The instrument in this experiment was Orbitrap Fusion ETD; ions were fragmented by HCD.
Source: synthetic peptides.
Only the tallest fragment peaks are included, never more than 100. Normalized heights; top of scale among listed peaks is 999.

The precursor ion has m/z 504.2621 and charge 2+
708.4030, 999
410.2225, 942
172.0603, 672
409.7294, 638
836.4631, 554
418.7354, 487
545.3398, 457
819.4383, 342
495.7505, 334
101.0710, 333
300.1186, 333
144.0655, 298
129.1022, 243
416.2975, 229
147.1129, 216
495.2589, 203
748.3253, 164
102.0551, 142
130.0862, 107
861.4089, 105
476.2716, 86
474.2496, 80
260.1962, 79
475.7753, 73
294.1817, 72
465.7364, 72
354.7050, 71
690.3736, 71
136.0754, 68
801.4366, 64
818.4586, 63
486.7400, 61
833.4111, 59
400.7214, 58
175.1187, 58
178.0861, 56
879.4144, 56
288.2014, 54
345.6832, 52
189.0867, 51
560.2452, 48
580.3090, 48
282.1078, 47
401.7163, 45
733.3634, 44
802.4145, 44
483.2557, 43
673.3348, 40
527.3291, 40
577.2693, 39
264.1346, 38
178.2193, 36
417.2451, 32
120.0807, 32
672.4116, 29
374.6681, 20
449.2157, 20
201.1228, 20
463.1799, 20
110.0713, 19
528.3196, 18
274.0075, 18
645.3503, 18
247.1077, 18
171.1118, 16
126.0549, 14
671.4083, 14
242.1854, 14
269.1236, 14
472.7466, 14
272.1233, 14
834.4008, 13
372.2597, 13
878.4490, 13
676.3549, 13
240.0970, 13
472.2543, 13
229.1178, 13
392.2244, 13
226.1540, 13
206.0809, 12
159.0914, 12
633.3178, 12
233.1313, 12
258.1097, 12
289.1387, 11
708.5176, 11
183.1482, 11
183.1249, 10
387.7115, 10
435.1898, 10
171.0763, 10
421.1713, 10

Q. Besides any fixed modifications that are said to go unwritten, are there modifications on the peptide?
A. The answer is yes: acetylation on the N-terminus.

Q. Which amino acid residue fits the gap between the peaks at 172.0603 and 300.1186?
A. Subtraction gives 128.0583, which matches the residue mass of glutamine (Q) (128.0586).

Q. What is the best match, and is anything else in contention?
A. [+42.0106]-EQYERLK
Probability: 90%
Alternative assignments: none

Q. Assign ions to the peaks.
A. Q immonium = 101.07; E immonium = 102.06; y_1-18 = 129.10; y_1-17 = 130.09; Y immonium = 136.08; a_1 = 144.07; y_1 = 147.11; b_1 = 172.06; y_2-18 = 242.19; y_2 = 260.20; a_2 = 272.12; b_2-18 = 282.11; b_2 = 300.12; y_5^2 = 354.71; b_5^2 = 374.67; y_6-18^2 = 409.73; y_6-17^2 = 410.22; y_3 = 416.30; y_6^2 = 418.74; QYE internal = 421.17; a_3 = 435.19; YER internal = 449.22; b_3 = 463.18; prec-18^2 = 495.26; prec-17^2 = 495.75; y_4-18 = 527.33; y_4 = 545.34; QYER internal = 577.27; y_5 = 708.40; b_5 = 748.33; y_6-18 = 818.46; y_6-17 = 819.44; a_6 = 833.41; y_6 = 836.46; b_6 = 861.41

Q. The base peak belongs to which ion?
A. m/z 708.4030 is assigned as y_5, that is, the last 5 residues (YERLK), charge 1+.

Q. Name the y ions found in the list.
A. y1, y2, y3, y4, y5 and y6.

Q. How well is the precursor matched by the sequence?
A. The mass error is +1.3 ppm, as the calculated m/z is 504.2615.